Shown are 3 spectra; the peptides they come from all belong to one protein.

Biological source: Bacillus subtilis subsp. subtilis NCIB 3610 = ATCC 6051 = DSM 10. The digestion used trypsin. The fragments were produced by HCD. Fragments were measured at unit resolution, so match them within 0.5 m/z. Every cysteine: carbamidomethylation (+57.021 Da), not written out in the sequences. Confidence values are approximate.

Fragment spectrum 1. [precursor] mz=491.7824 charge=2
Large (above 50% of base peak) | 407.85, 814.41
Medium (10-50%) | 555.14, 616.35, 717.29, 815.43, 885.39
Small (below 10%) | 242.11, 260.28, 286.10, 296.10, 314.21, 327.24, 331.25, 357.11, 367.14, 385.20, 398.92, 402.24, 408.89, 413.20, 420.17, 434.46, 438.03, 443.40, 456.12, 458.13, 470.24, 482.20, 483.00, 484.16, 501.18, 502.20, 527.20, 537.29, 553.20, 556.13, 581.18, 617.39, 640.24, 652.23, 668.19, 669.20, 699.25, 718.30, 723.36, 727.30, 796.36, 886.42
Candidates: {"PAPTDVAAIK": 0.99}
Assignments: 260.28 = y2, 314.21 = y3-NH3, 331.25 = y3, 385.20 = y4-NH3, 402.24 = y4, 407.85 = y8^2, 443.40 = y9^2, 482.20 = b5, 616.35 = y6, 617.39 = y6+i, 717.29 = y7, 718.30 = y7+i, 723.36 = b8, 796.36 = y8-H2O, 814.41 = y8, 815.43 = y8+i, 885.39 = y9, 886.42 = y9+i

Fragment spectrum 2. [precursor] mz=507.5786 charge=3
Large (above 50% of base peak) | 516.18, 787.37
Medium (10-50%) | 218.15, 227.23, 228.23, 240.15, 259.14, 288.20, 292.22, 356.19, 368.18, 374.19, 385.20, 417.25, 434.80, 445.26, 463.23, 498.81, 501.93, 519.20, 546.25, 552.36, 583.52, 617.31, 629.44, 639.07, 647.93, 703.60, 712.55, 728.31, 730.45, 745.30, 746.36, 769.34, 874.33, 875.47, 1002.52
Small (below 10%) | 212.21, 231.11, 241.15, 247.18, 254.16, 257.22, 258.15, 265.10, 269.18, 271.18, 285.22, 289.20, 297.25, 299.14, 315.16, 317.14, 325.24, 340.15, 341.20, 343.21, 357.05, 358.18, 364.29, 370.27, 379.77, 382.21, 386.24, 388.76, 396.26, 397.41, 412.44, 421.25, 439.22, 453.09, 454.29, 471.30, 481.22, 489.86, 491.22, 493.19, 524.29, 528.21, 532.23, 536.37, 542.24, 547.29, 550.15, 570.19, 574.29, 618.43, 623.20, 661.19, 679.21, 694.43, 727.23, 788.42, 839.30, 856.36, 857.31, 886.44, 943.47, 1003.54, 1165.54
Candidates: {"PEEYKEQAEELR": 0.99}
Assignments: 227.23 = b2, 271.18 = y2-NH3, 288.20 = y2, 356.19 = b3, 388.76 = b6^2, 417.25 = y3, 453.09 = b7^2, 519.20 = b4, 546.25 = y4, 547.29 = y4+i, 583.52 = y9^2, 617.31 = y5, 618.43 = y5+i, 647.93 = y10^2, 712.55 = y11^2, 728.31 = y6-NH3, 745.30 = y6, 746.36 = y6+i, 874.33 = y7, 875.47 = y7+i, 886.44 = b7-H2O, 1002.52 = y8, 1003.54 = y8+i, 1165.54 = y9

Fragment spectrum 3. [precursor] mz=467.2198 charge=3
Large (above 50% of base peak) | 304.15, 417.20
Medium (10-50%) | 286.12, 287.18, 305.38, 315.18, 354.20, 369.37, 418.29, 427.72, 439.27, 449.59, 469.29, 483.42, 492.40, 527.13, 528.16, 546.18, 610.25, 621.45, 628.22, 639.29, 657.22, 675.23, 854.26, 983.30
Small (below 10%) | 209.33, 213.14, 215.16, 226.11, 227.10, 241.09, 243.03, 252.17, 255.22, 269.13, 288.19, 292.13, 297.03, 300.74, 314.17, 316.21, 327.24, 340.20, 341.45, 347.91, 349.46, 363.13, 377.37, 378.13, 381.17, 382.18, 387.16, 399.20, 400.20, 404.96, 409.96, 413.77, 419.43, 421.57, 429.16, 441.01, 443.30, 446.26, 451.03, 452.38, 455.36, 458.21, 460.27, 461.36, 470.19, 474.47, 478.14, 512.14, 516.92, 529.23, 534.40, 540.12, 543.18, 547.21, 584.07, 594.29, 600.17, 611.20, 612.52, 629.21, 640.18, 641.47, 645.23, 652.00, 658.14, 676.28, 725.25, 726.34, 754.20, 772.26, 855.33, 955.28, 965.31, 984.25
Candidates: {"GTRPDTN[Ammonia-loss]EEIER": 0.90}
Assignments: 209.33 = y3^2, 297.03 = b3-H2O, 304.15 = y2, 315.18 = b3, 354.20 = b7-H2O^2, 363.13 = b7^2, 417.20 = y3, 418.29 = y3+i, 427.72 = b8^2, 461.36 = precursor-H2O^3, 492.40 = b9^2, 527.13 = b5, 543.18 = y9^2, 546.18 = y4, 547.21 = y4+i, 610.25 = b6-H2O, 621.45 = y10^2, 628.22 = b6, 629.21 = b6+i, 657.22 = y5-H2O, 658.14 = y5-H2O+i, 675.23 = y5, 676.28 = y5+i, 725.25 = b7, 726.34 = b7+i, 772.26 = y6, 854.26 = b8, 983.30 = b9

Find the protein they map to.
Elongation factor G (fusA, P80868).

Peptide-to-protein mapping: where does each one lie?
PEEYKEQAEELR (200-211), PAPTDVAAIK (279-288), GTRPDTNEEIER (289-300).

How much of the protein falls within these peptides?
covered=34; length=692 residues; coverage=5%